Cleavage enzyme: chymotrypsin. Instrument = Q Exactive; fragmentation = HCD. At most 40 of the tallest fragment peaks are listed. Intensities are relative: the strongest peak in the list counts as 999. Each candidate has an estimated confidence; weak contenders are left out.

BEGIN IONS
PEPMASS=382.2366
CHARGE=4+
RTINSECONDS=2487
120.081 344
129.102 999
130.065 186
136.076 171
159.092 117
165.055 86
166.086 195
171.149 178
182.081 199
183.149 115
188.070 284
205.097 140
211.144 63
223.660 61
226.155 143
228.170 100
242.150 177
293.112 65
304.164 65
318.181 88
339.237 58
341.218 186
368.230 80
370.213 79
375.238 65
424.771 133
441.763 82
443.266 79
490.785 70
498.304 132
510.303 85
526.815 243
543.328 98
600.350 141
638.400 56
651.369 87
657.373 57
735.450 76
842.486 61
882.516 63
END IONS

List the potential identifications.
VVKFPIKGNPKIW - 99%

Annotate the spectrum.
{"120.08": "imm. F", "159.09": "imm. W", "171.15": "a2", "205.10": "y1", "318.18": "y2", "339.24": "internal-PIK", "375.24": "internal-VKF", "443.27": "y11^3+", "510.30": "internal-PIKGN", "526.82": "y9^2+", "543.33": "y4", "600.35": "y10^2+", "657.37": "y5", "842.49": "y7"}

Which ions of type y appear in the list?
y1, y2, y4, y5, y7, y9, y10 and y11.

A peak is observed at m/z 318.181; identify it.
At m/z 318.181: y2, corresponding to the last 2 residues (IW), charge 1+.

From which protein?
Activating signal cointegrator 1 (TRIP4, Q15650), residues 548 to 560.